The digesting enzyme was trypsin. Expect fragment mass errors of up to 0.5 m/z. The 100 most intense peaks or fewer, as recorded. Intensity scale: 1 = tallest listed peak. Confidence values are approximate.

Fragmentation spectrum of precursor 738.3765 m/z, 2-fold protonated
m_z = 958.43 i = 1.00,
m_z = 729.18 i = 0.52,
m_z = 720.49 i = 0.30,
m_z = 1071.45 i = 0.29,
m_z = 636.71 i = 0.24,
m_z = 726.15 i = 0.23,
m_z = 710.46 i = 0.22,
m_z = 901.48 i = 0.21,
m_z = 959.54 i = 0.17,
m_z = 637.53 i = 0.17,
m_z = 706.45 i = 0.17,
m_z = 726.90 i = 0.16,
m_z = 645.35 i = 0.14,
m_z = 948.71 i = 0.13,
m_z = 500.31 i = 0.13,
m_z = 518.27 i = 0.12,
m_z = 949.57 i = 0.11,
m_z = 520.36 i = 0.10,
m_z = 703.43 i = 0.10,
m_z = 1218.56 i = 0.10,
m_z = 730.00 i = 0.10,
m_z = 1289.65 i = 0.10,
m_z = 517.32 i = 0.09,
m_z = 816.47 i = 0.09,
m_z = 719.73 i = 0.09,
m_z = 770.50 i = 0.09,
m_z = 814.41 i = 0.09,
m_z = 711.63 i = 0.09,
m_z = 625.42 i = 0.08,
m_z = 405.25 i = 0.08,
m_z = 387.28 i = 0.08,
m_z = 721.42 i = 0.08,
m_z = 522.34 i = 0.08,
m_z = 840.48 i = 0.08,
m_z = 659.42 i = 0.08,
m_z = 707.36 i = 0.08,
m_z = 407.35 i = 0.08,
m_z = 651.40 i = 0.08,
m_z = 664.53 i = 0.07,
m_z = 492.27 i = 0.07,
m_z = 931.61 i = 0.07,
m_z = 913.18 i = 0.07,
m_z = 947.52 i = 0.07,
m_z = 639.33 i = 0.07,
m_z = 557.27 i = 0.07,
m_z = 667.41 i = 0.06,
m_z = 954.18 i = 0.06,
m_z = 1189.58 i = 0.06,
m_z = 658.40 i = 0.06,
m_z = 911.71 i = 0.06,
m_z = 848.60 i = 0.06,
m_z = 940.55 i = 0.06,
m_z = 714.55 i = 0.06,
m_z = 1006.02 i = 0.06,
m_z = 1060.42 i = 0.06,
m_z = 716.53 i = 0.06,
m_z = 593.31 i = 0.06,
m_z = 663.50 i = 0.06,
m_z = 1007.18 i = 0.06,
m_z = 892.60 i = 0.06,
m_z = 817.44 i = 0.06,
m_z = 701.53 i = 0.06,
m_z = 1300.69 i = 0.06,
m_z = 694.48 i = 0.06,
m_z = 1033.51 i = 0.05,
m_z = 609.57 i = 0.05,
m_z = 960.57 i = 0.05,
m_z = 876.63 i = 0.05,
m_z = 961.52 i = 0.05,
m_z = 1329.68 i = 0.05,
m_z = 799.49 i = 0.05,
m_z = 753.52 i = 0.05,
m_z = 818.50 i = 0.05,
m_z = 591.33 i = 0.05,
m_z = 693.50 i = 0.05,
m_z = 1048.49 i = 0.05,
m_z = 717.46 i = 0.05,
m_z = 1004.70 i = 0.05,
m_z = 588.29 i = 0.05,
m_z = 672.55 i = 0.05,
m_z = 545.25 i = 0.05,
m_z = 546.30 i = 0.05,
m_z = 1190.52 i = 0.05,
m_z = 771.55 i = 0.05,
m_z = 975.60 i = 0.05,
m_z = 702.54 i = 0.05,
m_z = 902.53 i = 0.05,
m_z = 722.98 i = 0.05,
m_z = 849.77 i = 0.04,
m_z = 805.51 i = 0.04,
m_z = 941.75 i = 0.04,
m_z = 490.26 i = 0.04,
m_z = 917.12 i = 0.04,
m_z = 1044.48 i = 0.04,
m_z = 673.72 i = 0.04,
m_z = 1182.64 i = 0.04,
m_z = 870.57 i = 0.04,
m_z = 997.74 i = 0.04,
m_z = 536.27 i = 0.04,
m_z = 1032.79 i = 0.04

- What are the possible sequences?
  SVAFIGSYEDLFK
Estimated confidence: 99%

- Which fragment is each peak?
  387.28 b4-H2O, 405.25 b4, 407.35 y3, 490.26 a5, 500.31 b5-H2O, 518.27 b5, 522.34 y4, 557.27 b6-H2O, 645.35 y11²⁺ or b7-NH3, 651.40 y5, 729.18 p-H2O²⁺, 814.41 y6, 901.48 y7, 902.53 y7 M+1, 958.43 y8, 959.54 y8 M+1, 1071.45 y9, 1182.64 b11, 1218.56 y10, 1289.65 y11, 1329.68 b12

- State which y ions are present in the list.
  y3, y4, y5, y6, y7, y8, y9, y10 and y11.

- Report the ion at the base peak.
  The annotation at m/z 958.43 is y8, which stands for the last 8 residues (GSYEDLFK), charge 1+.